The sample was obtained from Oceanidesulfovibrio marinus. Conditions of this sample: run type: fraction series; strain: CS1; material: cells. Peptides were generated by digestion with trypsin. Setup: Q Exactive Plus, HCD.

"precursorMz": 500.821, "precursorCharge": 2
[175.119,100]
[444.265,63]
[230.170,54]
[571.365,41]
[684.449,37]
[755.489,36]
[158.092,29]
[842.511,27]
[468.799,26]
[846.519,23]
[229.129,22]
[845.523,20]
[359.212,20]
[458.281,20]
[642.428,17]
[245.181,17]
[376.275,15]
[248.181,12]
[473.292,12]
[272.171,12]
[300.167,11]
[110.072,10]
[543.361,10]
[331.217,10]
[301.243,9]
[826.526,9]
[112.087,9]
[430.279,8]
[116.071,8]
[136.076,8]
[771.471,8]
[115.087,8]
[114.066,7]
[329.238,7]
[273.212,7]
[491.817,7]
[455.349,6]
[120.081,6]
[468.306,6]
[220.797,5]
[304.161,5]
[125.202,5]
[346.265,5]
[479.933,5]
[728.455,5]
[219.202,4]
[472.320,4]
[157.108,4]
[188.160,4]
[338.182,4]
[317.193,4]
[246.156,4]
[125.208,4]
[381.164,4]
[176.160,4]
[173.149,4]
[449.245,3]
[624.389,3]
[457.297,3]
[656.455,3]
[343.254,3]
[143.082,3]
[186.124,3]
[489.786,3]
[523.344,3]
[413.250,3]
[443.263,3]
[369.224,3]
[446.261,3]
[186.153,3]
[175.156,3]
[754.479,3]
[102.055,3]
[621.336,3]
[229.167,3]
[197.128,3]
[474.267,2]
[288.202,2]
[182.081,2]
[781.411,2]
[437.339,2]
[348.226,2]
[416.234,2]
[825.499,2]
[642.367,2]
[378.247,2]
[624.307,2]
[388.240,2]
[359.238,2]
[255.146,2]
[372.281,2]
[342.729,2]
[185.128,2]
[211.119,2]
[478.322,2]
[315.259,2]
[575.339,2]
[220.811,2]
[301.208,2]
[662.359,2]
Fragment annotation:
y1+	175.119
y2+	246.156
y3+	317.193
y4+	430.279
y5+	543.361
y6+	642.428
b1+	359.212
b2+	458.281
b3+	571.365
b4+	684.449
b5+	755.489
b6+	826.526
y1-H2O+	157.108
y1-NH3+	158.092
y2-NH3+	229.129
y3-NH3+	300.167
y4-NH3+	413.250
a1+	331.217
a4+	656.455
precursor-H2O++	491.817
internal-AA-CO	115.087
internal-AA	143.082
internal-LA	185.128
Imm-E	102.055
Imm-R-NH3	112.087
intact tag	230.170
Suggested sequence: [+229.1629]-EVLLAAR
Match confidence: near certain
Could also be: none
Modified residues: a TMT 6/10/11-plex tag on the N-terminus
Chemical formula: C42[13C]4H82N11[15N]O12
Calculated mass: 999.6280 Da
Intensity explained: 50%
Bonds covered: 6 of 6
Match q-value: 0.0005
Measured neutral mass: 999.627 Da